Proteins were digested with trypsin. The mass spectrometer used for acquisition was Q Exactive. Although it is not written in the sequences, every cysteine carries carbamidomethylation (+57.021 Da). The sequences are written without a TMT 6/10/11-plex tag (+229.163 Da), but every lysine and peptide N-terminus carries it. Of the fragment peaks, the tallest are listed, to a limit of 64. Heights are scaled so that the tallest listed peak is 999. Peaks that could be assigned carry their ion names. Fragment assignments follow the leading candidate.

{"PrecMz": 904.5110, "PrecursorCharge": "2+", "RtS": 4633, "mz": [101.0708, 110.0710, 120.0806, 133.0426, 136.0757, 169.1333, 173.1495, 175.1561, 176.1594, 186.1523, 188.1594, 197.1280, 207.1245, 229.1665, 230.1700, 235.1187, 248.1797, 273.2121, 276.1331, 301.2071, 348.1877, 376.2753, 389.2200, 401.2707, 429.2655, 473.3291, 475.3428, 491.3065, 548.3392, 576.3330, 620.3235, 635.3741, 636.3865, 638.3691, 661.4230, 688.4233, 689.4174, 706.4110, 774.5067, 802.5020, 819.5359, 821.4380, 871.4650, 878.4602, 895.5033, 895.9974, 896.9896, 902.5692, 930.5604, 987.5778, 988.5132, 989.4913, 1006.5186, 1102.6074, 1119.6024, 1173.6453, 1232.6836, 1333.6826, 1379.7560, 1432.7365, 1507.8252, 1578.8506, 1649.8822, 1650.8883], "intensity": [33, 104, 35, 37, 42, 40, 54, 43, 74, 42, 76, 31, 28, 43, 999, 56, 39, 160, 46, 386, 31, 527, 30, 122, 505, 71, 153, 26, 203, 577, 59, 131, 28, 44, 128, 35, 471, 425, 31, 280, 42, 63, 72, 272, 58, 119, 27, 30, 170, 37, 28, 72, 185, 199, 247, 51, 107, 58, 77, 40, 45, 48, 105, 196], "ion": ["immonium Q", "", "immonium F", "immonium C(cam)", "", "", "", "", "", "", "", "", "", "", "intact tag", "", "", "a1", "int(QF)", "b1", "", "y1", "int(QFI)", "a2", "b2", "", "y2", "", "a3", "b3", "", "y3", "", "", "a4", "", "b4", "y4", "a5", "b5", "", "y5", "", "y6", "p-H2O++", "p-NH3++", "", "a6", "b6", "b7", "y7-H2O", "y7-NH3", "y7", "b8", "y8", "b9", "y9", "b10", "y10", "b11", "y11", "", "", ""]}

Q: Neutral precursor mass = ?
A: Neutral mass: 1807.007 Da; formula: (m/z − 1.00728) × 2.

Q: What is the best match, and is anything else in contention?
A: AQFILQGDACVK, near certain

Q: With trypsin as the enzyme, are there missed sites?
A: Missed cleavages: none.

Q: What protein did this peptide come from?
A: Complement C3 (C3, Q2UVX4), residues 709 to 720 (shared; other genes: 1).